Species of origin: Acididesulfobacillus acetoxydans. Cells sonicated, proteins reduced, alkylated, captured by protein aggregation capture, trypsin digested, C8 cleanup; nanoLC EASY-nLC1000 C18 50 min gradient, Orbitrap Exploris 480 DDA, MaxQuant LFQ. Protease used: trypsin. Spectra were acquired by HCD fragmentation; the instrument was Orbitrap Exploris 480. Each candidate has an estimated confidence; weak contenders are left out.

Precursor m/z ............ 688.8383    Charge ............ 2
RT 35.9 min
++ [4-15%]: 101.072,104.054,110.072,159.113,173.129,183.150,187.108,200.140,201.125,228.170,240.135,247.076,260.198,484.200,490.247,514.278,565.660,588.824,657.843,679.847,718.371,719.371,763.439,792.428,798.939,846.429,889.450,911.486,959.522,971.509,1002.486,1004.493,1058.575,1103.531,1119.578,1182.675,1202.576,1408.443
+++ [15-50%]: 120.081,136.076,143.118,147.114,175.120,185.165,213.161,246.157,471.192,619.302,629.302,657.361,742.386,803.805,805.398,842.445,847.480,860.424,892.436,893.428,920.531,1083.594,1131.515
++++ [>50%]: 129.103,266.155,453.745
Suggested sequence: (-17.03)-QIMDFIDREAR (confidence 0.90)
Formula: C59H93N17O19S
Calculated monoisotopic mass: 1375.6554 Da
Error: +4.8 ppm
Intensity explained: 27%
Bonds covered: 3 of 10
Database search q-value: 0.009
Taxon: Acididesulfobacillus acetoxydans
Neutral mass: 1375.662 Da
Stretches of unproven order: Q1-D4, F5-E9
Assignments:
m/z 101.07: immonium Q
m/z 104.05: immonium M
m/z 120.08: immonium F
m/z 175.12: y1
m/z 246.16: y2
m/z 453.75: y7(2+)
m/z 471.19: b4
m/z 514.28: y4-NH3
m/z 629.30: y5-NH3
m/z 742.39: y6-NH3
m/z 889.45: y7-NH3
m/z 1131.52: b9
Looks chimeric with: GIKFQNGDPLTADDVVYTFNRLAAK (4+), giving y1 147.11, b8 860.42, y8 920.53, y9 1083.59, y10 1182.68